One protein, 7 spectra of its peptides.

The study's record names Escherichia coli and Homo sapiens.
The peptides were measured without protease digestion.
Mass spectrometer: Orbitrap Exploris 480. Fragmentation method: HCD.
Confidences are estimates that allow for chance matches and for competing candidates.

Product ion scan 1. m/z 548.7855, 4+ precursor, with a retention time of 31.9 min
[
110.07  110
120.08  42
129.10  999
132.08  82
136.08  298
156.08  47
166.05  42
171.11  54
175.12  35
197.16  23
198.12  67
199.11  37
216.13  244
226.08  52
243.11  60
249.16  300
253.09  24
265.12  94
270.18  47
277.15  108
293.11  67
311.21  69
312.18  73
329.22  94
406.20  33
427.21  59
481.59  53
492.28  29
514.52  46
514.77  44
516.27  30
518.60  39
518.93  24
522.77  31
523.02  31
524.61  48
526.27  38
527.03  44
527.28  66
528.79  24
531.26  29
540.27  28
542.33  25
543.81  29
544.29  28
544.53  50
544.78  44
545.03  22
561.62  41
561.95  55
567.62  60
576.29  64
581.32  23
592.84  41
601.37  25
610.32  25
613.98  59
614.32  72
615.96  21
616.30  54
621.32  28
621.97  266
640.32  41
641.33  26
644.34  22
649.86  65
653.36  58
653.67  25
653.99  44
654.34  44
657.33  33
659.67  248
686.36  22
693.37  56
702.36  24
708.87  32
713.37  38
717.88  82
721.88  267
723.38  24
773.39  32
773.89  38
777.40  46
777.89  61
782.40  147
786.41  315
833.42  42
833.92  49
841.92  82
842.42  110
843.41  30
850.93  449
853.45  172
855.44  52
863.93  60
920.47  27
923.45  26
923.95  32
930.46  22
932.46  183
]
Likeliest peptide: SKLYEEGSNKRLFNVDRH (near certain, 99%)
Interpreted peaks: 156.08 -> y1, 312.18 -> y2, 427.21 -> y3, 526.27 -> y4, 640.32 -> y5, 528.79 -> y8 2+, 592.84 -> y9 2+, 649.86 -> y10 2+, 693.37 -> y11 2+, 721.88 -> y12 2+, 481.59 -> y12 3+, 786.41 -> y13 2+, 524.61 -> y13 3+, 850.93 -> y14 2+, 567.62 -> y14 3+, 932.46 -> y15 2+, 621.97 -> y15 3+, 659.67 -> y16 3+, 702.36 -> y17 3+, 527.03 -> y17 4+, 216.13 -> b2, 329.22 -> b3, 492.28 -> b4, 621.32 -> b5, 713.37 -> y12-NH3 2+, 777.40 -> y13-H2O 2+, 777.89 -> y13-NH3 2+, 841.92 -> y14-H2O 2+, 842.42 -> y14-NH3 2+, 923.45 -> y15-H2O 2+, 923.95 -> y15-NH3 2+, 198.12 -> b2-H2O, 199.11 -> b2-NH3, 311.21 -> b3-H2O, 544.29 -> prec-H2O 4+, 544.53 -> prec-NH3 4+, 249.16 -> LY-CO internal, 265.12 -> YE-CO internal, 277.15 -> LY internal, 293.11 -> YE internal, 406.20 -> LYE internal, 110.07 -> Imm-H, 120.08 -> Imm-F, 136.08 -> Imm-Y, 527.28 -> y17 4+ isotope, 544.78 -> prec-NH3 4+ isotope

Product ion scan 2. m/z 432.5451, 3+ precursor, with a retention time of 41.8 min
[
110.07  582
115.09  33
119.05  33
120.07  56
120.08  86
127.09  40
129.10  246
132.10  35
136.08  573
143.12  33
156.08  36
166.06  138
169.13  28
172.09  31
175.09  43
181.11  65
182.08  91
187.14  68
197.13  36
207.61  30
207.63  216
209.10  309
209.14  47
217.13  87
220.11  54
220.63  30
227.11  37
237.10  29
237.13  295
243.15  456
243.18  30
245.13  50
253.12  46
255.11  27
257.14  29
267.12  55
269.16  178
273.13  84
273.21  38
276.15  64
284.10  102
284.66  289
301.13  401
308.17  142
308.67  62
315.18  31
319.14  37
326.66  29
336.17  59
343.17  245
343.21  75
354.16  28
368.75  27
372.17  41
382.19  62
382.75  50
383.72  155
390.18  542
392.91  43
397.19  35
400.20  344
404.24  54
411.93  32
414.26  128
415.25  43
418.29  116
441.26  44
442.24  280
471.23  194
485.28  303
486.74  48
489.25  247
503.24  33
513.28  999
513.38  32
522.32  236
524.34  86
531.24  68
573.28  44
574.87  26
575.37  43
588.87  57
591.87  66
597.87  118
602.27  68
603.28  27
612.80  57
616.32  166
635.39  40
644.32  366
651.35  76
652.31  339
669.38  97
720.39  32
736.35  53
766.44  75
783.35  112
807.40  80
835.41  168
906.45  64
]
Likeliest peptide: ADRVAMYVHAY (near certain, 99%)
Interpreted peaks: 182.08 -> y1, 253.12 -> y2, 390.18 -> y3, 489.25 -> y4, 245.13 -> y4 2+, 652.31 -> y5, 326.66 -> y5 2+, 783.35 -> y6, 612.80 -> y10 2+, 172.09 -> b3 2+, 442.24 -> b4, 513.28 -> b5, 257.14 -> b5 2+, 644.32 -> b6, 906.45 -> b8, 372.17 -> y3-H2O, 471.23 -> y4-H2O, 315.18 -> a3, 485.28 -> a5, 616.32 -> a6, 308.17 -> VHA internal, 400.20 -> YVH internal, 531.24 -> MYVH internal, 110.07 -> Imm-H, 136.08 -> Imm-Y

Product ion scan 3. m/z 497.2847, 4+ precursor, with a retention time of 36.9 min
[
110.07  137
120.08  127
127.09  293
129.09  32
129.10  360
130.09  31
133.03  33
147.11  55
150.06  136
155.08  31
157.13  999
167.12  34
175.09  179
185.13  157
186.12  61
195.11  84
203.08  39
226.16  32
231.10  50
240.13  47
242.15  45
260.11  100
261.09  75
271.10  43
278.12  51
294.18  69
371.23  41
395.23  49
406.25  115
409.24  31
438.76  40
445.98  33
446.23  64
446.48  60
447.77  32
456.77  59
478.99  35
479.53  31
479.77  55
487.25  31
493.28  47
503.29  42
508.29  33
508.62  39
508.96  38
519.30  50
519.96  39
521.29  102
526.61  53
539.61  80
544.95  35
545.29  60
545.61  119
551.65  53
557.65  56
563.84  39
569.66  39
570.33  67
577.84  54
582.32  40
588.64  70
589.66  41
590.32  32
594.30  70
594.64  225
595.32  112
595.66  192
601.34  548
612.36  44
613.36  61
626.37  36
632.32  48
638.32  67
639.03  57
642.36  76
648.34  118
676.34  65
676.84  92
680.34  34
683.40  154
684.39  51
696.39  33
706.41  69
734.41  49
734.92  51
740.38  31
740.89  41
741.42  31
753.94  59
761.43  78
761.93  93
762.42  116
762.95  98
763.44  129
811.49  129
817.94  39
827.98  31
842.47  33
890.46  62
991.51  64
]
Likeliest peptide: AIGKARQAAKTEIEKLQM (near certain, 99%)
Interpreted peaks: 150.06 -> y1, 278.12 -> y2, 519.30 -> y4, 648.34 -> y5, 761.43 -> y6, 890.46 -> y7, 991.51 -> y8, 601.34 -> y16 3+, 639.03 -> y17 3+, 479.53 -> y17 4+, 185.13 -> b2, 242.15 -> b3, 613.36 -> b12 2+, 409.24 -> b12 3+, 734.41 -> b14 2+, 570.33 -> b16 3+, 260.11 -> y2-H2O, 261.09 -> y2-NH3, 487.25 -> y8-H2O 2+, 167.12 -> b2-H2O, 157.13 -> a2, 371.23 -> IEK internal, 479.77 -> y17 4+ isotope, 734.92 -> b14 2+ isotope

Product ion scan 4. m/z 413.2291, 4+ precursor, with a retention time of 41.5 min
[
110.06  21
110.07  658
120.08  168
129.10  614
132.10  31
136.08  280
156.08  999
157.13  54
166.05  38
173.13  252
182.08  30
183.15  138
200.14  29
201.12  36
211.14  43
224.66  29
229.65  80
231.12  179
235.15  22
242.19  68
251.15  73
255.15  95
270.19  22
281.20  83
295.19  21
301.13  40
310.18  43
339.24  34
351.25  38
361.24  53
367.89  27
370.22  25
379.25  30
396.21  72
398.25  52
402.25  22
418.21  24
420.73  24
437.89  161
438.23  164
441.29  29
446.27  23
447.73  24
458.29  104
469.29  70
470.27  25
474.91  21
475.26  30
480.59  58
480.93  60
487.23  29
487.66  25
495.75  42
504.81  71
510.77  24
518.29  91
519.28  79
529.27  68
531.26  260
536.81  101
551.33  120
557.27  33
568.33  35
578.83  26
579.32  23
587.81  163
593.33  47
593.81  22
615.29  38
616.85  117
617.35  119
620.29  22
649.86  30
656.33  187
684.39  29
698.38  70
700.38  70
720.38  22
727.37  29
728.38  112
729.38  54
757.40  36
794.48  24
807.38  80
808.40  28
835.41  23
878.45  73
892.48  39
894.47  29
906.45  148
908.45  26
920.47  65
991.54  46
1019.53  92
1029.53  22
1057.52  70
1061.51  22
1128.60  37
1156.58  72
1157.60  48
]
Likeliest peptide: PLKHLADRVAMYVH (near certain, 99%)
Interpreted peaks: 156.08 -> y1, 255.15 -> y2, 418.21 -> y3, 620.29 -> y5, 438.23 -> y7 2+, 495.75 -> y8 2+, 531.26 -> y9 2+, 587.81 -> y10 2+, 656.33 -> y11 2+, 437.89 -> y11 3+, 720.38 -> y12 2+, 480.59 -> y12 3+, 518.29 -> y13 3+, 211.14 -> b2, 339.24 -> b3, 295.19 -> b5 2+, 551.33 -> b10 2+, 367.89 -> b10 3+, 616.85 -> b11 2+, 698.38 -> b12 2+, 487.23 -> y8-NH3 2+, 458.29 -> b4-H2O, 229.65 -> b4-H2O 2+, 183.15 -> a2, 242.19 -> LK internal, 251.15 -> HL internal, 379.25 -> LKH internal, 110.07 -> Imm-H, 136.08 -> Imm-Y, 480.93 -> y12 3+ isotope, 617.35 -> b11 2+ isotope

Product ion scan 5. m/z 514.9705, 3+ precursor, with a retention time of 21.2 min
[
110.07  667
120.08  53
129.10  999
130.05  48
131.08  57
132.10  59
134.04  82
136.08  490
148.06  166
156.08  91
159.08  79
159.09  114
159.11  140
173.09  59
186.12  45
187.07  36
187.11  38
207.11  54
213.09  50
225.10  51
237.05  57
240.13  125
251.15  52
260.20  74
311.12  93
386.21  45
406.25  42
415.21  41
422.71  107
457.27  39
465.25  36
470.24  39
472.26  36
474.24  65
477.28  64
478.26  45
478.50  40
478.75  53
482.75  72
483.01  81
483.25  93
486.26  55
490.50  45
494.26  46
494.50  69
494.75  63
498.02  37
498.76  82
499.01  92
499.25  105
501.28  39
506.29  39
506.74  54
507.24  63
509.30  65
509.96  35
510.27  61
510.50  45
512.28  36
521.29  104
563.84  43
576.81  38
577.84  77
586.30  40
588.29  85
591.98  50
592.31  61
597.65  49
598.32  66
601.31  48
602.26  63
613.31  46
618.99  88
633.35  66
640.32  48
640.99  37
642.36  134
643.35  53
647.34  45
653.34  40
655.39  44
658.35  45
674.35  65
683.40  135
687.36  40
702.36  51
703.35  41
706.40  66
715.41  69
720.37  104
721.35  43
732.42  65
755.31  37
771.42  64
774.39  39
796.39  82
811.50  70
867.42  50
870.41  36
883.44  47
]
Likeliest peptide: GKARQAAKTEIEKL (near certain, 99%)
Interpreted peaks: 132.10 -> y1, 260.20 -> y2, 732.42 -> y6, 186.12 -> b2, 683.40 -> b7, 811.50 -> b8, 406.25 -> b8 2+, 521.29 -> b10 2+, 577.84 -> b11 2+, 642.36 -> b12 2+, 706.40 -> b13 2+, 457.27 -> y8-H2O 2+, 240.13 -> b3-NH3, 120.08 -> b3-H2O 2+, 512.28 -> b10-H2O 2+, 633.35 -> b12-H2O 2+, 509.30 -> prec-NH3 3+

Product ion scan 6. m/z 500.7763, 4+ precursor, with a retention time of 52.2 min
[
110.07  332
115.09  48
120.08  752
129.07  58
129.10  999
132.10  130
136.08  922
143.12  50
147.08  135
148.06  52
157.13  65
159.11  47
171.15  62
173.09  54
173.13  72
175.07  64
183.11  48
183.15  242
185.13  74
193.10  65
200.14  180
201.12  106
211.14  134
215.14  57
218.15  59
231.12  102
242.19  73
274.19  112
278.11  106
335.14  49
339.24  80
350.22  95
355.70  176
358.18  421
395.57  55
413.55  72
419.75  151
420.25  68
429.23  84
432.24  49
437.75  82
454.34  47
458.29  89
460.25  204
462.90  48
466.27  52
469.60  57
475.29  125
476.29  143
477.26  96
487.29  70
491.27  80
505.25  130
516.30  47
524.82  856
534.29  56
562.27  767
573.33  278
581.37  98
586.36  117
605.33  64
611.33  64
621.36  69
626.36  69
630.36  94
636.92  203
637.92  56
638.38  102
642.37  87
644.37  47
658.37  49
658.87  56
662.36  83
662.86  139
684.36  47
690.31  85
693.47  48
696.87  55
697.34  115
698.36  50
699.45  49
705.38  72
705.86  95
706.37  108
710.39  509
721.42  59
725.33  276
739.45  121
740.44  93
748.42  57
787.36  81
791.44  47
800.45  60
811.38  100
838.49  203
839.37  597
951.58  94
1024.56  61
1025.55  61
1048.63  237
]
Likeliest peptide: RSNFGYNIPLKHLADRV (near certain, 99%)
Interpreted peaks: 274.19 -> y2, 460.25 -> y4, 573.33 -> y5, 710.39 -> y6, 355.70 -> y6 2+, 838.49 -> y7, 419.75 -> y7 2+, 951.58 -> y8, 476.29 -> y8 2+, 1048.63 -> y9, 524.82 -> y9 2+, 350.22 -> y9 3+, 581.37 -> y10 2+, 638.38 -> y11 2+, 748.42 -> y13 2+, 358.18 -> b3, 505.25 -> b4, 562.27 -> b5, 725.33 -> b6, 839.37 -> b7, 516.30 -> y9-NH3 2+, 705.38 -> b12-H2O 2+, 705.86 -> b12-NH3 2+, 477.26 -> a4, 697.34 -> a6, 157.13 -> LA-CO internal, 183.15 -> IP-CO internal, 185.13 -> LA internal, 211.14 -> IP internal, 242.19 -> LK internal, 278.11 -> YN internal, 335.14 -> GYN internal, 339.24 -> PLK internal, 110.07 -> Imm-H, 120.08 -> Imm-F, 136.08 -> Imm-Y, 706.37 -> b12-NH3 2+ isotope

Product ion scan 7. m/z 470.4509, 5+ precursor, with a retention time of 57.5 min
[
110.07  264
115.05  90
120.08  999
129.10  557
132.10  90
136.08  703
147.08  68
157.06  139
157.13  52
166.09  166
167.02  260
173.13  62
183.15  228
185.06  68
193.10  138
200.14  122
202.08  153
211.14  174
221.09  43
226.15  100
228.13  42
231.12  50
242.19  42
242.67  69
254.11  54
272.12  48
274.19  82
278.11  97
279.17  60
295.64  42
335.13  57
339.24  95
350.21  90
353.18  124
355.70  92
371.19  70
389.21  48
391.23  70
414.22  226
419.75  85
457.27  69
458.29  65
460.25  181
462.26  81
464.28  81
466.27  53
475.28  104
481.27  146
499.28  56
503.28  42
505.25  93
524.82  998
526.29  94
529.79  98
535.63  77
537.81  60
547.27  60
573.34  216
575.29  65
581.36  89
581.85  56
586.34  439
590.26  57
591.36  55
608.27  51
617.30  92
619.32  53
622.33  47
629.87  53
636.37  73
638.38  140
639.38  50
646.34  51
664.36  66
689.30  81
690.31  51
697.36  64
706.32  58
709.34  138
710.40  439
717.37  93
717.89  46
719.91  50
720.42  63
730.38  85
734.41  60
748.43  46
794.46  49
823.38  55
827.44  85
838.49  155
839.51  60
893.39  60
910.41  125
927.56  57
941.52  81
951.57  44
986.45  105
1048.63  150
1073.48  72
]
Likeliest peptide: SNFRSNFGYNIPLKHLADRV (near certain, 99%)
Interpreted peaks: 274.19 -> y2, 389.21 -> y3, 460.25 -> y4, 573.34 -> y5, 710.40 -> y6, 355.70 -> y6 2+, 838.49 -> y7, 419.75 -> y7 2+, 951.57 -> y8, 1048.63 -> y9, 524.82 -> y9 2+, 350.21 -> y9 3+, 581.36 -> y10 2+, 638.38 -> y11 2+, 719.91 -> y12 2+, 748.43 -> y13 2+, 499.28 -> y13 3+, 202.08 -> b2, 505.25 -> b4, 706.32 -> b6, 910.41 -> b8, 1073.48 -> b9, 629.87 -> y11-NH3 2+, 185.06 -> b2-NH3, 689.30 -> b6-NH3, 893.39 -> b8-NH3, 183.15 -> IP-CO internal, 193.10 -> GY-CO internal, 200.14 -> NI-CO internal, 211.14 -> IP internal, 221.09 -> GY internal, 228.13 -> NI internal, 242.19 -> LK internal, 278.11 -> YN internal, 335.13 -> GYN internal, 339.24 -> PLK internal, 110.07 -> Imm-H, 120.08 -> Imm-F, 136.08 -> Imm-Y, 720.42 -> y12 2+ isotope

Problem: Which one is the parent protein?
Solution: Proteasome subunit alpha type-3 (PSMA3, P25788, Homo sapiens).

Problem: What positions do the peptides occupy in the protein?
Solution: SKLYEEGSNKRLFNVDRH (56-73), SNFRSNFGYNIPLKHLADRV (97-116), RSNFGYNIPLKHLADRV (100-116), PLKHLADRVAMYVH (108-121), ADRVAMYVHAY (113-123), AIGKARQAAKTEIEKLQM (165-182), GKARQAAKTEIEKL (167-180).

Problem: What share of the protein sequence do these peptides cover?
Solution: They cover 25% of the protein, 63 of its 255 residues.